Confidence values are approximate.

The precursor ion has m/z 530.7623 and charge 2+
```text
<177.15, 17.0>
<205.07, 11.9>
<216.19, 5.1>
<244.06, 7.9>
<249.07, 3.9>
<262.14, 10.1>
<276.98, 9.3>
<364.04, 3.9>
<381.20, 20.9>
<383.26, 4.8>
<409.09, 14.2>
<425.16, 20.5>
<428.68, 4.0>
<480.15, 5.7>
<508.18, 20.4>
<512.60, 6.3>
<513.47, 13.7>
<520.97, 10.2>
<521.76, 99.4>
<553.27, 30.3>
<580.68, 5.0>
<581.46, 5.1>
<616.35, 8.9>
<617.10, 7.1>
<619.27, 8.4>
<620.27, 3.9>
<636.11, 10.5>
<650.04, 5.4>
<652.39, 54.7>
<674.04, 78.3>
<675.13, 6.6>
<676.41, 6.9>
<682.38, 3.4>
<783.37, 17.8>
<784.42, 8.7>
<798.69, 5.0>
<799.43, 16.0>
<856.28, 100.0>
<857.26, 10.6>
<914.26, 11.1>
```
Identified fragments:
y3	425.16
y4	553.27
y4^2	276.98
y5	652.39
y7	856.28
y7^2	428.68
b2	205.07
b4	409.09
b5	508.18
b6	636.11
b8	914.26
b6-NH3	619.27
a2	177.15
a4	381.20
a5	480.15
y2 or b3	262.14
y6 or b7	799.43
parent-H2O^2	521.76
b6-NH3 13C	620.27
y7 13C	857.26
Putative peptide: GFGFVQYDK (confidence 99%)
Modifications: none; Chemical formula: C51H69N11O14; Precursor mass error: +7.1 ppm; Share of listed intensity explained: 69%; Cleavages seen: 5 of 8; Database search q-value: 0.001

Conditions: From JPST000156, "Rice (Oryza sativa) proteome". Organism: Oryza sativa. Conditions of this sample: material: undifferentiated cultured cells; extract: tryptic digest; fraction: IEF fraction 4. The enzyme used for digestion was trypsin. Source instrument: LTQ Orbitrap. Expect fragment mass errors of up to 0.5 m/z.